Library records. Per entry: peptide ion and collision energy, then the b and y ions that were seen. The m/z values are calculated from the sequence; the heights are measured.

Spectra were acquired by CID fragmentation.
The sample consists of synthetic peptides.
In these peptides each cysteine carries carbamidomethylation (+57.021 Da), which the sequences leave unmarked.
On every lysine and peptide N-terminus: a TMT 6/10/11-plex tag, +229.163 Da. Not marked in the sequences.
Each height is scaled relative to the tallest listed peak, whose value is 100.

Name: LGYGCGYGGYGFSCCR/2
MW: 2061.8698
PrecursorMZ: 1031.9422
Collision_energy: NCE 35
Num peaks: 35
335.150 1 y2
343.254 15 b1
400.276 9 b2
495.180 3 y3
563.339 16 b3
582.212 13 y4
613.740 6 y10++
620.361 9 b4
642.250 9 y11++
722.266 2 y12++
729.281 8 y5
750.776 7 y13++
780.391 13 b5
786.302 20 y6
832.308 6 y14++
837.413 27 b6
860.819 17 y15++
949.365 19 y7
1000.476 100 b7
1006.387 24 y8
1057.497 22 b8
1063.408 32 y9
1114.519 10 b9
1226.472 8 y10
1277.582 26 b10
1283.493 27 y11
1334.604 12 b11
1443.524 18 y12
1481.672 21 b12
1500.545 33 y13
1568.704 7 b13
1663.609 8 y14
1720.630 45 y15
1728.735 2 b14
1888.765 10 b15

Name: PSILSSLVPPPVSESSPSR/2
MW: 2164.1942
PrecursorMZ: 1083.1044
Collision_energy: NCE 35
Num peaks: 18
414.255 2 b2
527.339 5 b3
533.268 2 y5
640.423 7 b4
727.455 6 b5
749.342 1 y7
814.487 8 b6
927.571 22 b7
945.464 2 y9
1026.640 76 b8
1042.516 6 y10
1123.692 2 b9
1139.569 100 y11
1238.638 13 y12
1351.722 4 y13
1438.754 4 y14
1525.786 6 y15
1638.870 5 y16

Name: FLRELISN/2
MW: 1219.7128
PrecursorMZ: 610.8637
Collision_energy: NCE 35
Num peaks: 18
220.093 11 y2
333.177 6 y3
377.239 11 b1
388.237 29 b4++
422.748 2 y7++
444.779 23 b5++
446.261 2 y4
490.323 8 b2
501.321 73 b6++
544.837 100 b7++
575.304 26 y5
646.424 6 b3
731.405 6 y6
775.466 7 b4
844.489 13 y7
888.550 12 b5
1001.635 22 b6
1088.667 7 b7

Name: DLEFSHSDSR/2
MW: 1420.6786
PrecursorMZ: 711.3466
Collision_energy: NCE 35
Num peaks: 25
262.151 66 y2
301.138 1 y5++
345.197 23 b1
377.178 7 y3
418.188 1 y7++
458.281 10 b2
464.210 3 y4
479.745 2 b6++
482.710 3 y8++
523.261 5 b7++
539.252 3 y9++
580.775 11 b8++
587.324 32 b3
601.269 5 y5
624.291 9 b9++
688.301 11 y6
734.392 10 b4
821.424 9 b5
835.369 19 y7
958.483 5 b6
964.412 8 y8
1045.515 5 b7
1077.496 16 y9
1160.542 100 b8
1247.574 8 b9

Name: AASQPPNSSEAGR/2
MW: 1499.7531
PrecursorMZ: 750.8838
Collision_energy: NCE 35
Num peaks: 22
301.207 12 b1
303.178 9 y3
372.244 14 b2
432.220 1 y4
457.720 1 y9++
459.276 13 b3
519.252 4 y5
587.335 69 b4
606.284 2 y6
684.388 4 b5
720.327 5 y7
817.380 7 y8
895.484 4 b7
914.433 100 y9
982.516 2 b8
1042.491 6 y10
1069.548 2 b9
1129.523 16 y11
1198.590 13 b10
1200.560 16 y12
1269.627 2 b11
1326.649 6 b12

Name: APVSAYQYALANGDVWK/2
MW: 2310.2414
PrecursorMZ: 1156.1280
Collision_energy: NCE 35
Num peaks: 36
376.276 33 y1
398.260 7 b2
497.328 15 b3
562.355 47 y2
566.322 5 y8++
584.361 16 b4
601.840 4 y9++
655.398 38 b5
661.423 64 y3
747.401 5 y11++
776.450 20 y4
818.461 18 b6
833.472 44 y5
864.451 5 y13++
907.967 15 y14++
946.520 51 b7
947.515 76 y6
1006.028 11 y16++
1018.552 100 y7
1109.583 55 b8
1131.636 62 y8
1180.620 62 b9
1202.673 62 y9
1293.704 53 b10
1364.741 27 b11
1365.736 62 y10
1478.784 18 b12
1493.795 22 y11
1535.806 7 b13
1650.833 45 b14
1656.858 18 y12
1727.895 16 y13
1749.901 9 b15
1814.927 11 y14
1913.996 2 y15
1935.980 13 b16

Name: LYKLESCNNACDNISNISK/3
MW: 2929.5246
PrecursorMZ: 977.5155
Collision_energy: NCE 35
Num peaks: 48
343.254 4 b1
376.276 18 y1
432.291 4 b3++
445.779 2 y6++
463.308 47 y2
488.833 5 b4++
506.318 4 b2
553.355 28 b5++
576.392 16 y3
596.871 3 b6++
675.848 1 y10++
676.886 7 b7++
690.435 24 y4
732.869 1 y11++
733.908 17 b8++
777.467 100 y5
789.891 2 y12++
790.929 51 b9++
826.448 24 b10++
863.576 12 b3
890.551 18 y6
906.463 36 b11++
913.422 9 y14++
963.976 55 b12++
1004.594 48 y7
1020.998 86 b13++
1077.540 91 b14++
1105.702 15 b5
1119.621 19 y8
1121.056 19 b15++
1178.077 38 b16++
1192.734 5 b6
1213.114 5 y17++
1234.619 48 b17++
1278.135 15 b18++
1279.651 27 y9
1294.646 14 y18++
1350.688 16 y10
1352.765 7 b7
1464.731 4 y11
1466.808 6 b8
1578.774 4 y12
1580.851 5 b9
1651.888 6 b10
1811.918 2 b11
1825.837 4 y14
1926.945 2 b12
1954.880 1 y15